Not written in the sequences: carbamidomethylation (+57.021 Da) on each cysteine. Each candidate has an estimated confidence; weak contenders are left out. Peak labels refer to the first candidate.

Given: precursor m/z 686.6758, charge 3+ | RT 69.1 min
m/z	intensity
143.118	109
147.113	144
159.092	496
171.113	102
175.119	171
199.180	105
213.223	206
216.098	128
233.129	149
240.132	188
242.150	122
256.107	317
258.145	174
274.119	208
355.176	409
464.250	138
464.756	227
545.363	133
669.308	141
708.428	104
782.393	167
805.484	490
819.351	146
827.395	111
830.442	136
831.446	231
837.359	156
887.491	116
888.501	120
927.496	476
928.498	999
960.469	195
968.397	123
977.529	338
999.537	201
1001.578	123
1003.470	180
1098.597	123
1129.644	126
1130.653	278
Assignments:
- y1, 147.113
- y5, 545.363
- y6, 708.428
- y7, 805.484
- y9, 977.529
- b7, 837.359
- b8, 968.397
- b7-H2O, 819.351
Peptide: ESKAEYEMLGDPYLATLK (fairly confident, 90%)
Modifications: none; Elemental formula: C92H144N20O31S; Monoisotopic mass: 2057.0027 Da; Precursor error: +1.4 ppm; Explained intensity: 19%; Bonds covered: 7 of 17; Taxon: Dreissena polymorpha; Order not fixed by the main ion series: E1-E7, G10-D11, L14-L17

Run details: Organism(s): Dreissena polymorpha. The digest was prepared with trypsin. The data come from Q Exactive.